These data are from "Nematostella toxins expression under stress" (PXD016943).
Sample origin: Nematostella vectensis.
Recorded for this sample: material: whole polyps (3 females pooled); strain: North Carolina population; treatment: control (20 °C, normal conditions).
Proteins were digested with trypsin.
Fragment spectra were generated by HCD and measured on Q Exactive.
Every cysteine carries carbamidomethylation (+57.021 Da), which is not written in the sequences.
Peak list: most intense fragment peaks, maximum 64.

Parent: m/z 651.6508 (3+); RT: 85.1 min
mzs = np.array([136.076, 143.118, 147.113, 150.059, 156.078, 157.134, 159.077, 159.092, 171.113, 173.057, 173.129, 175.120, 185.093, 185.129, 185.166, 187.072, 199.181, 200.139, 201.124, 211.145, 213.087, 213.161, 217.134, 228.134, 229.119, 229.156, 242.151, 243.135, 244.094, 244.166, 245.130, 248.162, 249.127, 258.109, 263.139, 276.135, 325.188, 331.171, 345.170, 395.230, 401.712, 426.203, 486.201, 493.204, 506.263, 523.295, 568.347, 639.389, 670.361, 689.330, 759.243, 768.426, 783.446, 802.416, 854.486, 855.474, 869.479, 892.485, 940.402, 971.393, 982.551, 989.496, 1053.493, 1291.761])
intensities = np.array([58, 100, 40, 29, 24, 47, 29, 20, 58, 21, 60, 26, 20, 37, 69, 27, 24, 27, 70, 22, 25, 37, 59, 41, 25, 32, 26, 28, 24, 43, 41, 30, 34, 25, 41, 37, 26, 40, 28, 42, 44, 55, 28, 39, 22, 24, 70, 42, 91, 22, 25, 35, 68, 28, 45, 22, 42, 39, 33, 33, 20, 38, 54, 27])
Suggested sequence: LVSHDCSGDQALFQFTK
Probability: 99%
Mods: only the fixed ones | Precursor error: +10.6 ppm | Share of listed intensity explained: 22% | Bond coverage: 9 of 16 | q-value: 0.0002 | Species: Nematostella vectensis | Neutral mass: 1951.931 Da
Peak annotations:
y1	147.113
a2	185.166
b2	213.161
y2	248.162
y3	395.230
b9²⁺	486.201
y4-NH3	506.263
y4	523.295
y5	670.361
y6	783.446
y7	854.486
b9	971.393
y8	982.551
Probable second peptide in the scan: VAPEEHPVLLTEAPLNPK [z=3] - b2 171.113, y2 244.166, y5 568.347, y6 639.389, y7 768.426, y8 869.479, y12 1291.761